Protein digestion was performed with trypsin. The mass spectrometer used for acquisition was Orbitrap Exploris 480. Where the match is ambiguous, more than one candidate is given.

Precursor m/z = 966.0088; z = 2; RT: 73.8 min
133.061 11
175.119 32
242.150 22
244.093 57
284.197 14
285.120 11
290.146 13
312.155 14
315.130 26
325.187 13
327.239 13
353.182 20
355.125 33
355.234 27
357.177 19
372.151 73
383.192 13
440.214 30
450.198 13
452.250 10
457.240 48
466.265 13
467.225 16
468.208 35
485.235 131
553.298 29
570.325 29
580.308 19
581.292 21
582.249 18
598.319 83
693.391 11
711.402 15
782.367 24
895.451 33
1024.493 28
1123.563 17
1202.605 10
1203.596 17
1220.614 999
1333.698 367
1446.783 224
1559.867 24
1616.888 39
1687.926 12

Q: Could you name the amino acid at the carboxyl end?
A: It is arginine (R).

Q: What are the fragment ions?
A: 175.12 is y(1); 242.15 is int AGL; 244.09 is b(2); 284.20 is int GLI; 290.15 is y(2); 315.13 is b(3); 355.13 is b(4)-NH3; 355.23 is int AGLI; 372.15 is b(4); 457.24 is a(5); 467.23 is b(5)-H2O; 468.21 is b(5)-NH3; 485.24 is b(5); 570.33 is a(6); 580.31 is b(6)-H2O; 581.29 is b(6)-NH3; 582.25 is y(4); 598.32 is b(6); 693.39 is b(7)-H2O; 711.40 is b(7); 782.37 is y(6); 895.45 is y(7); 1024.49 is y(8); 1123.56 is y(9); 1202.61 is y(10)-H2O; 1203.60 is y(10)-NH3; 1220.61 is y(10); 1333.70 is y(11); 1446.78 is y(12); 1559.87 is y(13); 1616.89 is y(14); 1687.93 is y(15)

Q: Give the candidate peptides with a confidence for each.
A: DQAGLIIPVEITVYEDR - 0.99

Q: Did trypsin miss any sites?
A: No.

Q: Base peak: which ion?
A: The identity of the m/z 1220.614 peak is y(10): the last 10 residues (PVEITVYEDR), charge 1+.

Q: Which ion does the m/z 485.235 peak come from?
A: The ion at m/z 485.235 is b(5), corresponding to the first 5 residues (DQAGL), charge 1+.